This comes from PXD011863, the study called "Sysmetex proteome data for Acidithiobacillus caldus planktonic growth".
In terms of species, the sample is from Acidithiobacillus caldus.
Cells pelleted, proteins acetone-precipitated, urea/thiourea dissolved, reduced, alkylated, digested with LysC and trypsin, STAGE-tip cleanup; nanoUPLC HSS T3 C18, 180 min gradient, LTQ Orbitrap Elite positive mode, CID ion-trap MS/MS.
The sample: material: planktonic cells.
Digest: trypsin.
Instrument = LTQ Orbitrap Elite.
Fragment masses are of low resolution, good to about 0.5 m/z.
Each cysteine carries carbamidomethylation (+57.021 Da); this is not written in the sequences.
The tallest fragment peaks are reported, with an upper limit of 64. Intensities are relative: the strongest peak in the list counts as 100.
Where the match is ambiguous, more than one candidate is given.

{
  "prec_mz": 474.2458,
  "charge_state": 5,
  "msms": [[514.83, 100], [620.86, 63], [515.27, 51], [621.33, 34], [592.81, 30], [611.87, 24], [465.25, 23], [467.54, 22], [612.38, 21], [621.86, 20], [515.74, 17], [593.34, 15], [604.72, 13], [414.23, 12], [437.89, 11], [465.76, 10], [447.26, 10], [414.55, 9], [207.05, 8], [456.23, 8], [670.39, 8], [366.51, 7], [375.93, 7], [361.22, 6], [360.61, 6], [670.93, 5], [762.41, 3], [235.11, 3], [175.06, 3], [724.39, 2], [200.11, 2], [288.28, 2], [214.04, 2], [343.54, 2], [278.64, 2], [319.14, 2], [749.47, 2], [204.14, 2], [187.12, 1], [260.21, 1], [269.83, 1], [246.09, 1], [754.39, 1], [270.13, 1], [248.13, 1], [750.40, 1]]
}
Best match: IRQGTMRPGQDVVMIHGSEQK
Match confidence: 0.99
PTMs: none
Formula: C98H167N33O31S2
Theoretical neutral mass: 2366.1947 Da
Explained intensity: 42%
Cleavages seen: 4 of 20
Source protein: Large ribosomal subunit assembly factor BipA (bipA, A0A1E7YPX7)
Protein's organism: Acidithiobacillus caldus
Measured neutral mass: 2366.193 Da
Fragment ions:
b11+++: 414.55
b12+++: 447.26
y8++: 465.25
y9++: 514.83
y16+++: 604.72
b11-H2O++: 611.87
b11++: 620.86